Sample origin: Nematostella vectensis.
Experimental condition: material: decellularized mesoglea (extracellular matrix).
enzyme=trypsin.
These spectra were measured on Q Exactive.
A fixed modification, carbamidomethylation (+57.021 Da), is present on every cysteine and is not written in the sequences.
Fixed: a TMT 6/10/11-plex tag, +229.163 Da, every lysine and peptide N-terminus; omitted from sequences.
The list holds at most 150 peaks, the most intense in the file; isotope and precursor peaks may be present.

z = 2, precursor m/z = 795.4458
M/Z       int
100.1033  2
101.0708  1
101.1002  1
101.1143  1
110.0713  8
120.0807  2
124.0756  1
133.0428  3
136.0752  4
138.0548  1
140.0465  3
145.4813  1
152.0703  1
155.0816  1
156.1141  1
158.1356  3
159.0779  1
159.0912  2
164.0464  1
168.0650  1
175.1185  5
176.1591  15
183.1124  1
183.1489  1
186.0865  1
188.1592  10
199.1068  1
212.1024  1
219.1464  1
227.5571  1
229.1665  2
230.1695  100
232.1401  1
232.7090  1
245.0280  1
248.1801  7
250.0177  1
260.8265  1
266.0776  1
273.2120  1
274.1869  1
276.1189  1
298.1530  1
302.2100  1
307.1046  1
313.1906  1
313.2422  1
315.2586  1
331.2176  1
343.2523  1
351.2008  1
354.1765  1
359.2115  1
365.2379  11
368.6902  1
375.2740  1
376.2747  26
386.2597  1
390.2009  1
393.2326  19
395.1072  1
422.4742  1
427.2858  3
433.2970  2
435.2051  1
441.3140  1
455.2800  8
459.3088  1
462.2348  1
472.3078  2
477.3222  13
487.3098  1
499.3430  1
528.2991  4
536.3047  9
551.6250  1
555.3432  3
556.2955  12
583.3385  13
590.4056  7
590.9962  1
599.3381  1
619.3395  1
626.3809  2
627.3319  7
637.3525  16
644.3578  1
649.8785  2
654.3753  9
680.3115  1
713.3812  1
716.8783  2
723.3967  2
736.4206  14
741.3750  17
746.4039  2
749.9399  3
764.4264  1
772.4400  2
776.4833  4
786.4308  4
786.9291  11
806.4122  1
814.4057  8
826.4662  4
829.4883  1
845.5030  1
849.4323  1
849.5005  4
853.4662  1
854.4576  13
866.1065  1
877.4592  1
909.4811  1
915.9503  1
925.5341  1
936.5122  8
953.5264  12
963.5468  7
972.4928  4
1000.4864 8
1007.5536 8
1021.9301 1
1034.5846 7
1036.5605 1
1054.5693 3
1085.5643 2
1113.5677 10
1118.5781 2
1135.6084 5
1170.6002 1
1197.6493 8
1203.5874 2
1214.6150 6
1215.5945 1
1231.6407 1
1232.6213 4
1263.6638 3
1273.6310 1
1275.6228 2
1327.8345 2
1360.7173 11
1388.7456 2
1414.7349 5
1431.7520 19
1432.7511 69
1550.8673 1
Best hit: PQQACWLTK - 99%
PTMs: only the fixed ones | Chemical formula: C66[13C]8H118N16[15N]2O18S | Precursor error: -1.9 ppm | Cleavages seen: 8 of 8 | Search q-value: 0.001 | From protein: Coronin (NEMVEDRAFT_v1g12130, A7SAI2) | Protein positions: 218-226 | Order taken from the database: none
Annotated peaks:
230.1695	intact tag
376.2747	y1
637.3525	b4-NH3
477.3222	y2
583.3385	b3
786.9291	precursor-NH3 2+
1113.5677	b7
654.3753	b4
455.2800	b2
814.4057	b5
1000.4864	b6
1007.5536	y6
936.5122	y5
590.4056	y3
1214.6150	b8
1135.6084	y7
776.4833	y4
972.4928	a6
427.2858	a2
1263.6638	y8
555.3432	a3
133.0428	immonium C(cam)
159.0912	immonium W
1118.5781	y7-NH3
626.3809	a4
459.3088	y2-H2O
101.0708	immonium Q